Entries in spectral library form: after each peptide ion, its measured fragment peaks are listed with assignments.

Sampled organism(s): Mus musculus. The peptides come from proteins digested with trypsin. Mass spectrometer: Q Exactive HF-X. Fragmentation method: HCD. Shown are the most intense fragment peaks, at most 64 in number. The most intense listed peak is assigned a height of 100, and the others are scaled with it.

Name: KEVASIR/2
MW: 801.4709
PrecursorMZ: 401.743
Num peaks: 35
70.07 7
72.08 23 immonium V
84.04 7 immonium E-18
84.08 100 immonium K-17
86.10 41 immonium L/I
102.06 11 immonium E
129.10 90
130.09 20
147.11 18
175.12 24 y1
199.18 9
209.09 8
216.13 5
226.12 10
228.13 10
240.13 8 b2-18
258.14 8 b2
343.72 4
362.24 4
369.54 4
388.23 6
393.23 6 parent-17^2+
395.56 5
446.27 9 y4
537.30 11
545.34 19 y5
558.34 32
574.40 7
628.37 1 b6
656.37 1 y6-18
674.38 17 y6
702.45 2
796.43 3
798.45 2
813.46 1
Certainty: 98%